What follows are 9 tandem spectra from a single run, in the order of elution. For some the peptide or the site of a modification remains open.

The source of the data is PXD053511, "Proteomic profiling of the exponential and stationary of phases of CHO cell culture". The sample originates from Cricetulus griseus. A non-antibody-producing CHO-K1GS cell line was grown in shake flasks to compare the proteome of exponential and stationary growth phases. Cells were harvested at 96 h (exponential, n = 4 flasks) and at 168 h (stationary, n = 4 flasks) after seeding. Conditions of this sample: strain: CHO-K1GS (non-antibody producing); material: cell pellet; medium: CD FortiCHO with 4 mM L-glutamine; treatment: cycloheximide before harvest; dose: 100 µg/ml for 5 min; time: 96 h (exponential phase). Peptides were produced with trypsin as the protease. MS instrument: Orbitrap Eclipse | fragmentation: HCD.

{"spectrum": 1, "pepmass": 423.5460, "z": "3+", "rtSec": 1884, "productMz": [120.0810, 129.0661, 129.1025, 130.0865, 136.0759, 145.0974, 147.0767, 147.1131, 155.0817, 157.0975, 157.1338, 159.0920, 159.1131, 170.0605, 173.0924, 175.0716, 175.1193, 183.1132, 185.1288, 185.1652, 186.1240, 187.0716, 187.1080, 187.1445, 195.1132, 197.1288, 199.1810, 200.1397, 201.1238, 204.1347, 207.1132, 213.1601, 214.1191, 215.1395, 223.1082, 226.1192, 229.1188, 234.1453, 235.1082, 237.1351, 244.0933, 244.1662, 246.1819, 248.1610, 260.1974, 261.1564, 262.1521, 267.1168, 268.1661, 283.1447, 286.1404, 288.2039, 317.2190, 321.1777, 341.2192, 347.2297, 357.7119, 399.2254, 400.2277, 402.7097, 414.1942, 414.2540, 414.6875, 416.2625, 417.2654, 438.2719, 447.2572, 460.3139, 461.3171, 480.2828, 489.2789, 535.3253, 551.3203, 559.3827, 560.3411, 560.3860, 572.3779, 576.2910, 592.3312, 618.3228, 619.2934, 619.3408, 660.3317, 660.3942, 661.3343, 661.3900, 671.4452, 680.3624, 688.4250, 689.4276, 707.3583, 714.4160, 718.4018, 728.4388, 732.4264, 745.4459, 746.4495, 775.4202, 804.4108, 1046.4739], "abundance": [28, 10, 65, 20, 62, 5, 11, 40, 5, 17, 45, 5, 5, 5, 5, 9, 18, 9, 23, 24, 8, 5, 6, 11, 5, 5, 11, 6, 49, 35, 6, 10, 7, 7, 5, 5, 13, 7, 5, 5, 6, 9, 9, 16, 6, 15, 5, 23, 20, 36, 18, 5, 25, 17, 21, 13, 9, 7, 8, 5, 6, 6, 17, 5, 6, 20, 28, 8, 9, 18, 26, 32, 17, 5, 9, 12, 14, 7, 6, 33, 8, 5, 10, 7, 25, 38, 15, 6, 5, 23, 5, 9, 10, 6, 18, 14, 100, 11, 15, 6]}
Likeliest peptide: [Formyl]-MKETAEAYLGK - 0.40; alternatively MKET[Formyl]AEAYLGK - 0.25; alternatively MK[Formyl]ETAEAYLGK - 0.05; alternatively other - 0.30
Localization is not certain.
Interpreted peaks (top candidate):
* 129.1025 = y1-H2O
* 130.0865 = y1-NH3
* 136.0759 = imm. Y
* 147.1131 = y1
* 159.1131 = y3++
* 186.1240 = y2-H2O
* 187.1080 = y2-NH3
* 204.1347 = y2
* 317.2190 = y3
* 480.2828 = y4
* 551.3203 = y5
* 680.3624 = y6

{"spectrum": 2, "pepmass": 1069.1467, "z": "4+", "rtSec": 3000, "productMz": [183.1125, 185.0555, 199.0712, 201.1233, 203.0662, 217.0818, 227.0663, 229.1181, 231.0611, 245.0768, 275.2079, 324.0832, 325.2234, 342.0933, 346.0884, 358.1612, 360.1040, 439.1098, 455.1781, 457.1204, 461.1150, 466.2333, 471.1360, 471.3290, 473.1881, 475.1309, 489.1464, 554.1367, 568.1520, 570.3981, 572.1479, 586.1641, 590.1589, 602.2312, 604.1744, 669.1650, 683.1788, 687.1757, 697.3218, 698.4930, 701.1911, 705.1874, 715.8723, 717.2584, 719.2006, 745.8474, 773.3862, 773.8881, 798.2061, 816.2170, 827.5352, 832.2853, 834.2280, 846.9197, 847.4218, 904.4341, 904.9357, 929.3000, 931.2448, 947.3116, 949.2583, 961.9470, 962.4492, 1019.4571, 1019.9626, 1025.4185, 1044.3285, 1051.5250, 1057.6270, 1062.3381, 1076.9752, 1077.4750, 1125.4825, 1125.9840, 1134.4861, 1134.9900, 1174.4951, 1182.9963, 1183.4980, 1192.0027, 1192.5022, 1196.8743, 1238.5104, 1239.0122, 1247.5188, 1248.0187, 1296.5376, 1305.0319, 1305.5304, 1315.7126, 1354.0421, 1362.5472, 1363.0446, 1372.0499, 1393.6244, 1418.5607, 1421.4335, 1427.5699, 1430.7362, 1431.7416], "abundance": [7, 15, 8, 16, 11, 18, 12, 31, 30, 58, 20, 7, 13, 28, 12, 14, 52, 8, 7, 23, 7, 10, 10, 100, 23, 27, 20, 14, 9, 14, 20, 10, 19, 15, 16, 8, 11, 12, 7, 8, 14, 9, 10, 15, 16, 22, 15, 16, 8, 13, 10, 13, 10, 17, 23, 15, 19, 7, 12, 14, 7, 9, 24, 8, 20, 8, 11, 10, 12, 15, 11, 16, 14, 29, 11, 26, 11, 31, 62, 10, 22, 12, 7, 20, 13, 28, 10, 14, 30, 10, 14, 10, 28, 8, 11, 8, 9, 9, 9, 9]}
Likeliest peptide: unassigned

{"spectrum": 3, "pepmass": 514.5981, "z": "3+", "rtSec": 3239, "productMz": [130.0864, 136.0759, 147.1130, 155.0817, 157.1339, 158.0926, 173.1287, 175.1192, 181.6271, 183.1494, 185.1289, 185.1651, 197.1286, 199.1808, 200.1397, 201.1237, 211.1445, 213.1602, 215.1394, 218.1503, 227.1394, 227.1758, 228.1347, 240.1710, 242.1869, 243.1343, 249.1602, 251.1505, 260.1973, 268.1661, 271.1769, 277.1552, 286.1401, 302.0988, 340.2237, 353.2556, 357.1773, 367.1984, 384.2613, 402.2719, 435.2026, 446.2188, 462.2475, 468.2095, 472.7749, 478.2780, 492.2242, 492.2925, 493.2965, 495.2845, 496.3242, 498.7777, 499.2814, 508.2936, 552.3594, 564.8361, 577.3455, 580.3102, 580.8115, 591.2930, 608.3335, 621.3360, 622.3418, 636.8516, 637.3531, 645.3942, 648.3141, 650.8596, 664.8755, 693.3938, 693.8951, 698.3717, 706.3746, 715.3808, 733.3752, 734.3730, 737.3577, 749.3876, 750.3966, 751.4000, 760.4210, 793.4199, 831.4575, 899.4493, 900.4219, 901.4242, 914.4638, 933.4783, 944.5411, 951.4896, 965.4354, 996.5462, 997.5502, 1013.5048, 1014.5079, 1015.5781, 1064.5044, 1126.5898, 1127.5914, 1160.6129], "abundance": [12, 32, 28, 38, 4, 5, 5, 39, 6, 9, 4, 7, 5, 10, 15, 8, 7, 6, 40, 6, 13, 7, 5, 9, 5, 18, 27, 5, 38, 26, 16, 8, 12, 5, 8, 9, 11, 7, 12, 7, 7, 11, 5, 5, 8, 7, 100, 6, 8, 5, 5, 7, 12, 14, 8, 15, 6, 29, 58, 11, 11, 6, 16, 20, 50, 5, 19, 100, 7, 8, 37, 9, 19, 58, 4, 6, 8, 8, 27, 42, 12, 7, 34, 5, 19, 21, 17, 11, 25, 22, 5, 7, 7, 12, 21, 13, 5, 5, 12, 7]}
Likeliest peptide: NLLHVTDTGVGMT[Formyl]R - 0.90
Monoisotopic mass: 1540.7668 Da | Bonds covered: 9 of 13
Interpreted peaks:
* 158.0926 = y1-NH3
* 175.1192 = y1
* 200.1397 = a2
* 228.1347 = b2
* 435.2026 = y3
* 478.2780 = b4
* 492.2242 = y4
* 577.3455 = b5
* 591.2930 = y5
* 648.3141 = y6
* 793.4199 = b7
* 933.4783 = b9-H2O
* 951.4896 = b9
* 965.4354 = y9
* 1064.5044 = y10

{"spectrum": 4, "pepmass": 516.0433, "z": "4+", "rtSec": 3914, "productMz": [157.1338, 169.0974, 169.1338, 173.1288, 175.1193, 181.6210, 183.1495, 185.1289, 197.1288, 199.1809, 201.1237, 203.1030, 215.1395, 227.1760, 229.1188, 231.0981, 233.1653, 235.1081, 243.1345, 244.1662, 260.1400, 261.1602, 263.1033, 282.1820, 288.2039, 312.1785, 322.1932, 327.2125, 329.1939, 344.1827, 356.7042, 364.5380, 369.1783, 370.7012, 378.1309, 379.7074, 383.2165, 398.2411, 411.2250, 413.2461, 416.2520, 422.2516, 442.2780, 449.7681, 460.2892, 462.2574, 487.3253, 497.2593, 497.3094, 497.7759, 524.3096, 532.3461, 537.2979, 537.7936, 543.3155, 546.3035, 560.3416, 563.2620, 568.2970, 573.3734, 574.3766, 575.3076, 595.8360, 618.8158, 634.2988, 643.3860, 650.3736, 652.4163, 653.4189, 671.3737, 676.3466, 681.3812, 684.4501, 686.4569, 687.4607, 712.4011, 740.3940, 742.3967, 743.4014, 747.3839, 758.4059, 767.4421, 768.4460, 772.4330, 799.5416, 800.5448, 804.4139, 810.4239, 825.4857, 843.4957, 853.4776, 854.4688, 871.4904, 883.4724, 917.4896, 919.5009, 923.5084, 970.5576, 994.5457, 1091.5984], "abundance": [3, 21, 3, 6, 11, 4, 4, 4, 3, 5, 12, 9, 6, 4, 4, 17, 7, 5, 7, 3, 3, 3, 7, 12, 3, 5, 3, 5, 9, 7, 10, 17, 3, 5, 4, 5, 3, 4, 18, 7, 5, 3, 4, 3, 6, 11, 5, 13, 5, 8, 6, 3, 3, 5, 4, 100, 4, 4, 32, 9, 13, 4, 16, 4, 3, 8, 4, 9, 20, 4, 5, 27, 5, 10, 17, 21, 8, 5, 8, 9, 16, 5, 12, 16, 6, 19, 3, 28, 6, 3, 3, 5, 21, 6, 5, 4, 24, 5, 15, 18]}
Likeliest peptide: KISSVQS[Formyl]IVPALEIANAHR - 0.85; alternatively other - 0.15
Monoisotopic mass: 2060.1378 Da | Bonds covered: 14 of 18
Interpreted peaks:
* 157.1338 = internal AL-CO
* 169.0974 = internal PA
* 169.1338 = internal VP-CO
* 173.1288 = internal IS-CO
* 175.1193 = y1
* 185.1289 = internal AL
* 197.1288 = internal VP
* 201.1237 = internal IS
* 215.1395 = internal LE-CO
* 229.1188 = internal S[Formyl]I
* 243.1345 = internal LE
* 282.1820 = internal PAL
* 312.1785 = y2
* 322.1932 = b6++
* 364.5380 = y10+++
* 370.7012 = b7-H2O++
* 379.7074 = b7++
* 383.2165 = y3
* 398.2411 = b4-H2O
* 411.2250 = internal PALE
* 416.2520 = b4
* 462.2574 = y8++
* 497.2593 = y4
* 497.3094 = b5-H2O
* 497.7759 = y9++
* 524.3096 = internal PALEI
* 537.2979 = y10-H2O++
* 537.7936 = y10-NH3++
* 546.3035 = y10++
* 568.2970 = y5
* 595.8360 = y11++
* 681.3812 = y6
* 740.3940 = b7-H2O
* 758.4059 = b7
* 810.4239 = y7
* 843.4957 = a8
* 853.4776 = b8-H2O
* 854.4688 = b8-NH3
* 871.4904 = b8
* 923.5084 = y8
* 970.5576 = b9
* 994.5457 = y9
* 1091.5984 = y10

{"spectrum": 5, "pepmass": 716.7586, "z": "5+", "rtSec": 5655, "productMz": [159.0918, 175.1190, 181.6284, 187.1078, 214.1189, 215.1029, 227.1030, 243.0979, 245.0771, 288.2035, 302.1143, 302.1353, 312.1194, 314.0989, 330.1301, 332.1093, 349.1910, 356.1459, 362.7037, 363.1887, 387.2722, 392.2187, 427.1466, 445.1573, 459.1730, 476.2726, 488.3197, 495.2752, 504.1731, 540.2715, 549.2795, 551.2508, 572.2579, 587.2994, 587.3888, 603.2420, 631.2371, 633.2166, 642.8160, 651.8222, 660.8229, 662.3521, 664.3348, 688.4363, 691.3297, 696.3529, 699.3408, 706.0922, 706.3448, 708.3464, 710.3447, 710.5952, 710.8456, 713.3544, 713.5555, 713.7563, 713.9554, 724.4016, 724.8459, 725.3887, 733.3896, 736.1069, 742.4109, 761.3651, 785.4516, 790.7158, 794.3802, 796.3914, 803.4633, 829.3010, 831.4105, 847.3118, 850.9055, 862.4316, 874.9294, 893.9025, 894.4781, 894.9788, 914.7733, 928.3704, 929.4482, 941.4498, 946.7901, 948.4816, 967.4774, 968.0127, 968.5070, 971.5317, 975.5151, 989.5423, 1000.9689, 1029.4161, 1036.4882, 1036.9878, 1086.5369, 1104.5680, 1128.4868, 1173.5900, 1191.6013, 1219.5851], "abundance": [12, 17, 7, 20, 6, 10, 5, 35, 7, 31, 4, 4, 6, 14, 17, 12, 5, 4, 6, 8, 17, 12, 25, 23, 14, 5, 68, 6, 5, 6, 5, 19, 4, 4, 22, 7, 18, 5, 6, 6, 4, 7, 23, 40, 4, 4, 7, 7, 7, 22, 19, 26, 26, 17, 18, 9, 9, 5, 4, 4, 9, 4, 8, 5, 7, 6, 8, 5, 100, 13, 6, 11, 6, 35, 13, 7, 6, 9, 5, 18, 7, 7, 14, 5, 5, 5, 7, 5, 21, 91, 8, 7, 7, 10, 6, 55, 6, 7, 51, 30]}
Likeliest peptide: no peptide assigned

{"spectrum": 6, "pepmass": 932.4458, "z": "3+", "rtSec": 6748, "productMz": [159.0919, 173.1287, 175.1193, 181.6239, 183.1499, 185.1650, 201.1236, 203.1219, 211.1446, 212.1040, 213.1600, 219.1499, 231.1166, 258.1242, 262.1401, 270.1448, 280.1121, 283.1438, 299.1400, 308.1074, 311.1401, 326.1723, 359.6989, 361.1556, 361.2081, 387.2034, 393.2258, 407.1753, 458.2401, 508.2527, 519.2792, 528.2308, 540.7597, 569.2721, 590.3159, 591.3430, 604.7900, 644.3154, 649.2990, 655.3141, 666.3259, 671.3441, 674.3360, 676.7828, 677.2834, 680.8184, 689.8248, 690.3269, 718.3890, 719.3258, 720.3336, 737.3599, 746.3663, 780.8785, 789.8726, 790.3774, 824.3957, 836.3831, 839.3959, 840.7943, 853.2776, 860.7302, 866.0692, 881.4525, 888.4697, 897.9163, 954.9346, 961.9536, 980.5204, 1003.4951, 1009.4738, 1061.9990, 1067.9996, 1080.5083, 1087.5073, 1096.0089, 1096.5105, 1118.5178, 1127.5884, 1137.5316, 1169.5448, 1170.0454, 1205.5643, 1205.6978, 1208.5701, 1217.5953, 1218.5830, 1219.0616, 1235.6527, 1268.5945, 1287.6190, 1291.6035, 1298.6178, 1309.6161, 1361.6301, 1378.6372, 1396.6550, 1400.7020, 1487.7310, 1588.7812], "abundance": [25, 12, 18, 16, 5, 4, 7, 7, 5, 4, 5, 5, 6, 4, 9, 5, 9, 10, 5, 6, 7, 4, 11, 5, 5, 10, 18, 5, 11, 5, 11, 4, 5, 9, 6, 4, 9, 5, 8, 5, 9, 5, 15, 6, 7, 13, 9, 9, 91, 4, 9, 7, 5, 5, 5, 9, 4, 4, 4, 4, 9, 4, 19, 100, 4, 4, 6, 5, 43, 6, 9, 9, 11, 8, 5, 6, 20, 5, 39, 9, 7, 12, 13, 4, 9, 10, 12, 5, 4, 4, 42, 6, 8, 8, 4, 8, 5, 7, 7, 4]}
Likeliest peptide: SIWAFGPDATGPNILVDDTLPSEVDK plus a potassium ion in place of a proton (+37.956 Da), site not determined - 0.40; alternatively other - 0.60
Interpreted peaks:
* 159.0919 = imm. W
* 173.1287 = a2
* 201.1236 = b2
* 262.1401 = y2
* 361.2081 = y3
* 387.2034 = b3
* 458.2401 = b4
* 644.3154 = b6-H2O
* 674.3360 = y6
* 888.4697 = y8
* 1003.4951 = y9
* 1087.5073 = y21-NH3++
* 1096.0089 = y21++
* 1118.5178 = y10
* 1169.5448 = y22++
* 1170.0454 = y22++ iso1
* 1217.5953 = y11

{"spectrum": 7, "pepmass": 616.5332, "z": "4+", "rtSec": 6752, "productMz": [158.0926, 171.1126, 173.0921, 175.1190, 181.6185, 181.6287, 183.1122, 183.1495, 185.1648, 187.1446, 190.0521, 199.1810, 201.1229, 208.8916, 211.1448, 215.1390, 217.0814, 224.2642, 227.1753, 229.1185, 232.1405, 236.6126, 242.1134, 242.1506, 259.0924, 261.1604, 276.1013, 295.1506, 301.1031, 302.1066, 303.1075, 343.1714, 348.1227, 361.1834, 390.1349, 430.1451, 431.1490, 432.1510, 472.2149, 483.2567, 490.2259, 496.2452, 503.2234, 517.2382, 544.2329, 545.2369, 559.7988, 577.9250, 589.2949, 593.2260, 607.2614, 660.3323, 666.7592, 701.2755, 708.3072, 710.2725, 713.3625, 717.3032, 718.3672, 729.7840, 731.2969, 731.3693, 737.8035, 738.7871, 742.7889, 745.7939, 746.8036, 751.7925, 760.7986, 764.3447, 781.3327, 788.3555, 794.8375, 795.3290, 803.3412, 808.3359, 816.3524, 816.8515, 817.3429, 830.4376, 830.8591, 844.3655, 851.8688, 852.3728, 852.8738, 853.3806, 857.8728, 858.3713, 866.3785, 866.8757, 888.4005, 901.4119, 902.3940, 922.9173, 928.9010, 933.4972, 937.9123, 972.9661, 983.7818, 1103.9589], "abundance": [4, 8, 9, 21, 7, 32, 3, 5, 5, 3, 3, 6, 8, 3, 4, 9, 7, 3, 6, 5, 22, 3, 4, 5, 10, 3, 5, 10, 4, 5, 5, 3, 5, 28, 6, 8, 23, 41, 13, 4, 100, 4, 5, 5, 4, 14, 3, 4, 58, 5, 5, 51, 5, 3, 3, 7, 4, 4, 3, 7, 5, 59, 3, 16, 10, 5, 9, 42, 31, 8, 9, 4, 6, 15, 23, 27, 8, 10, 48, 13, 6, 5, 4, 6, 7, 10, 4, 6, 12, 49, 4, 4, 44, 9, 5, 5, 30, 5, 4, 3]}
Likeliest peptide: TASEMVLADDNFSTIVAAVEEGR, carrying a calcium ion in place of two protons (+37.947 Da) at an undetermined site - 0.90
Interpreted peaks:
* 158.0926 = y1-NH3
* 173.0921 = b2
* 175.1190 = y1
* 232.1405 = y2
* 236.6126 = y4-H2O++
* 242.1134 = b3-H2O
* 242.1506 = internal VAA
* 295.1506 = y5++
* 343.1714 = y3-H2O
* 348.1227 = internal SEM
* 361.1834 = y3
* 472.2149 = y4-H2O
* 490.2259 = y4
* 589.2949 = y5
* 660.3323 = y6
* 713.3625 = y7-H2O
* 731.3693 = y7
* 830.4376 = y8
* 830.8591 = y15++
* 857.8728 = y16-NH3++
* 858.3713 = y16-NH3++ iso1
* 866.3785 = y16++
* 922.9173 = y17++

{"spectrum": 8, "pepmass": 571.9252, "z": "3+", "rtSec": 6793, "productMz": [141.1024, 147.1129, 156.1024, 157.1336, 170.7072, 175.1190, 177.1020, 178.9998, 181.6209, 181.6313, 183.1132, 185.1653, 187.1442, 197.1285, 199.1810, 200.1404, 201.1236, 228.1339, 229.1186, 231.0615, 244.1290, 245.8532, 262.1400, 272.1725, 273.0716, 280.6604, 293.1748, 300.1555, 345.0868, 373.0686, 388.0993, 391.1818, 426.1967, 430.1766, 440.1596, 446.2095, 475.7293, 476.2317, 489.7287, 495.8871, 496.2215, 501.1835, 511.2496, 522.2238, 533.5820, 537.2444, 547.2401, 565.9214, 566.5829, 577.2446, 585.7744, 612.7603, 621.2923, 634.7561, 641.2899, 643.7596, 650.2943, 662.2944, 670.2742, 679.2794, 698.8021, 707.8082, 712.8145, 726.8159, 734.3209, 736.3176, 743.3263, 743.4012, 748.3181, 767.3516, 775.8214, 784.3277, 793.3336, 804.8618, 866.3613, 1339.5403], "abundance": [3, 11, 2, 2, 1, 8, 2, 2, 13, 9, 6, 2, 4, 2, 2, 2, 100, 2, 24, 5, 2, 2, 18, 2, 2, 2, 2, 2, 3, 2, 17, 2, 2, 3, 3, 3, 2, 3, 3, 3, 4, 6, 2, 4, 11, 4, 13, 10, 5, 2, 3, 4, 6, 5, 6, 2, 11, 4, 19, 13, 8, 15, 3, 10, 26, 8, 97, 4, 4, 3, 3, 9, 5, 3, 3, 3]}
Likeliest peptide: DLADELALVDVMEDK, carrying a calcium ion in place of two protons (+37.947 Da) at an undetermined site - 0.90
Interpreted peaks:
* 147.1129 = y1
* 201.1236 = a2
* 229.1186 = b2
* 244.1290 = y2-H2O
* 262.1400 = y2
* 300.1555 = b3
* 391.1818 = y3
* 495.8871 = y13+++
* 496.2215 = y13+++ iso1
* 522.2238 = y4
* 533.5820 = y14+++
* 565.9214 = prec-H2O+++
* 621.2923 = y5
* 641.2899 = y11-H2O++
* 650.2943 = y11++
* 698.8021 = y12-H2O++
* 707.8082 = y12++
* 734.3209 = y13-H2O++
* 736.3176 = y6
* 743.3263 = y13++

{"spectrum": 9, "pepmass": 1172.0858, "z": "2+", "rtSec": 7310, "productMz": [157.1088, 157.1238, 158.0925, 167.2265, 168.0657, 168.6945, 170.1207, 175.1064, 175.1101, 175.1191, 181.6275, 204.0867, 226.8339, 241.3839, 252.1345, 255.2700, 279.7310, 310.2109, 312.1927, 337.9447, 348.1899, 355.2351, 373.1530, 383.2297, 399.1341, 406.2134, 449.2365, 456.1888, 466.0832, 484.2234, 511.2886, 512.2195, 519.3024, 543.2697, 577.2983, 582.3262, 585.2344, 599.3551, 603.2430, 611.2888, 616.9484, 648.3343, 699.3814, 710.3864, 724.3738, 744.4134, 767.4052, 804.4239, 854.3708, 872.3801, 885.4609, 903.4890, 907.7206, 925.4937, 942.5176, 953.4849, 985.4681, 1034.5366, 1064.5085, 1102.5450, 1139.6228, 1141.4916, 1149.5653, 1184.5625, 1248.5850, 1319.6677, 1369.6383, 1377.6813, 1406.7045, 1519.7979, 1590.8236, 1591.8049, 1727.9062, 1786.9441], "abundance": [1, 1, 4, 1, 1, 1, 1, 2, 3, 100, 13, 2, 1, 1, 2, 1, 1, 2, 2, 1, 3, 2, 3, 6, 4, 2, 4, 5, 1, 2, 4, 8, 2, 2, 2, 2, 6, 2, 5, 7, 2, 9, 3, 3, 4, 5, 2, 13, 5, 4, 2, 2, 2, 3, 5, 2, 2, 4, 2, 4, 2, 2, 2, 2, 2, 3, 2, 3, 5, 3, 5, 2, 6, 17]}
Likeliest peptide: C[Pyro-carbamidomethyl]ASPLVLLEFQC[Carbamidomethyl]PTPQIC[Carbamidomethyl]VK - 0.35; alternatively other - 0.65
Interpreted peaks:
* 399.1341 = b4
* 406.2134 = y3
* 484.2234 = a5
* 512.2195 = b5
* 519.3024 = y4
* 611.2888 = b6
* 724.3738 = b7
* 744.4134 = y6
* 925.4937 = y8-NH3
* 942.5176 = y8
* 1102.5450 = y9
* 1377.6813 = y11